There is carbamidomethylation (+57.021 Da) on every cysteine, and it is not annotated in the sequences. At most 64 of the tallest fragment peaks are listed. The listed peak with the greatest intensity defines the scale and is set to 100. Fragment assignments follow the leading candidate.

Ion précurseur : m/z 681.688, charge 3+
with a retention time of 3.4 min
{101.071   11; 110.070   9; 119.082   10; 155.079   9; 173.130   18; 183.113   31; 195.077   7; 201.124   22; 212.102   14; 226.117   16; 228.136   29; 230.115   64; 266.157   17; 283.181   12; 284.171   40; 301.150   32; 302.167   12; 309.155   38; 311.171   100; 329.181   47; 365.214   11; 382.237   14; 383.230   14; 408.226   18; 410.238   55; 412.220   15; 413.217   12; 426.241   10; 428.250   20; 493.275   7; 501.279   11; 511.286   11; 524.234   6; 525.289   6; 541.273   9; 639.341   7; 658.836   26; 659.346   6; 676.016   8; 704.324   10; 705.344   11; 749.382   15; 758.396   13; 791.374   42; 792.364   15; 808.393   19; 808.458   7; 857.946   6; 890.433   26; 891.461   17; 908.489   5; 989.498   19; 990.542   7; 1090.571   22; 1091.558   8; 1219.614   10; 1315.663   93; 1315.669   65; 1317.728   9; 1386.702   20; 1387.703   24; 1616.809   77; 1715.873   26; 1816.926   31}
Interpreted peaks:
- 284.171: y2 +HK
- 413.217: y3 +E
- 541.273: y4 +Q
- 704.324: y5 +Y
- 791.374: y6 +S
- 890.433: y7 +V
- 989.498: y8 +V
- 1090.571: y9 +T
- 1315.663: y12 +PGA
- 1386.702: y13 +A
- 808.393: y15++ +TQ
- 857.946: y16++ +V
- 228.136: b3 +GAV
- 329.181: b4 +T
- 428.250: b5 +V
- 749.382: y14-NH3++
- 311.171: b4-H2O
- 410.238: b5-H2O
- 511.286: b6-H2O
- 639.341: b7-H2O
- 101.071: a2
- 676.016: parent-NH3+++
- 155.079: internal PG
- 173.130: internal VT-CO
- 183.113: internal VT-H2O
- 201.124: internal VT
- 212.102: internal TQ-H2O
- 226.117: internal APG
- 230.115: internal TQ
- 301.150: internal TQA
- 110.070: imm H
- 1387.703: y13 M+1
Best match: GAVTVTQAPGATVVSYQEHK
P(correct): 0.99
Modifications: none
Formula: C89H143N25O30
Calculated mass: 2042.0433 Da
Intensity explained: 62%
Bonds covered: 13 of 19
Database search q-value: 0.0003
Measured neutral mass: 2042.042 Da

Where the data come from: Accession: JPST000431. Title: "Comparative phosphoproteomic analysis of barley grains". Recorded for this sample: organism: Hordeum vulgare; material: seed embryo; extract: phosphopeptide enrichment (HAMMOC). The enzyme used for digestion was trypsin. The instrument used was TripleTOF 5600.